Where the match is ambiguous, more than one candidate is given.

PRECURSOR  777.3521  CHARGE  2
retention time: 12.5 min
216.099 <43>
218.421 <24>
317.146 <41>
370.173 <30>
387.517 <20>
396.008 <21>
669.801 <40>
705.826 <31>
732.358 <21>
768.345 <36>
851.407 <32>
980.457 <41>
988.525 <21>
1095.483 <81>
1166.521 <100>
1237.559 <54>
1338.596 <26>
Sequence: SGATAADEEEGSSSKK
Confidence in the match: 90%
Other contenders: none close
Theoretical neutral mass: 1552.6853 Da
Intensity explained: 79%
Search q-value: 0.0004
Source protein: Uncharacterized protein (BV898_06842, A0A1W0WVI5)
Location: 627-642
Species: Hypsibius exemplaris
Order not shown by the fragments: S1-A3, E9-K16
Ions assigned: y8 at 851.407 | y9 +E at 980.457 | y10 +D at 1095.483 | y11 +A at 1166.521 | y12 +A at 1237.559 | y13 +T at 1338.596 | y13²⁺ at 669.801 | b3 +SGA at 216.099 | b4 +T at 317.146 | b5-H2O at 370.173 | precursor-H2O²⁺ at 768.345

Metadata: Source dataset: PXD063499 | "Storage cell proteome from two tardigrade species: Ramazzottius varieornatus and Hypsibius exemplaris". Species listed for the study: Ramazzottius varieornatus and Hypsibius exemplaris. Experimental condition: material: storage cells; treatment: starved 48 h. enzyme=trypsin. Instrument: Orbitrap Exploris 480; fragmentation: HCD.